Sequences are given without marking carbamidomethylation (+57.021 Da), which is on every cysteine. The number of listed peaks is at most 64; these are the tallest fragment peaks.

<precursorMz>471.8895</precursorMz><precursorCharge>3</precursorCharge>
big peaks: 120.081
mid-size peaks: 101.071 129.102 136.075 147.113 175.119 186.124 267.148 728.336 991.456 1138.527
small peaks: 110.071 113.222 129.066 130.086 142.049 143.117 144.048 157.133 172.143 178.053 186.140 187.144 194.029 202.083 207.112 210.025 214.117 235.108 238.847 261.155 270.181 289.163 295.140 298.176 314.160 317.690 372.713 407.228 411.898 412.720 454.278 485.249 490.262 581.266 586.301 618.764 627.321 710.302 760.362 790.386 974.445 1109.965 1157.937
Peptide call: GAFFSNYHTQNK (prob. 99%)
Modifications: none; Elemental formula: C64H88N18O19; Precursor mass error: -0.5 ppm; Matched intensity: 60%; Cleavages seen: 8 of 11; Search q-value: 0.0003; Taxon: Flavobacterium johnsoniae; Precursor neutral mass: 1412.647 Da
Marked peaks: 101.071: a2+; 110.071: Imm-H; 120.081: Imm-F; 129.066: b2+; 129.102: y1-H2O+; 130.086: y1-NH3+; 136.075: Imm-Y; 147.113: y1+; 202.083: SN internal; 207.112: FS-CO internal; 235.108: FS internal; 261.155: y2+; 490.262: y4+; 627.321: y5+; 790.386: y6+; 991.456: y8+; 1138.527: y9+

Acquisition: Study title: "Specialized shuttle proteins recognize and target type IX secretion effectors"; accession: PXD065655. The sample comes from Flavobacterium johnsoniae. Recorded for this sample: strain: CJ1827 (streptomycin-resistant derivative of ATCC 17061); material: cell lysate; medium: Casitone Yeast Extract (CYE); extract: anti-GFP co-immunoprecipitation after DSSO cross-linking. The proteins were cleaved with trypsin. Mass spectrometer used: Q Exactive Plus. Fragment m/z values are singly charged equivalents where a charge could be assigned, and as recorded otherwise.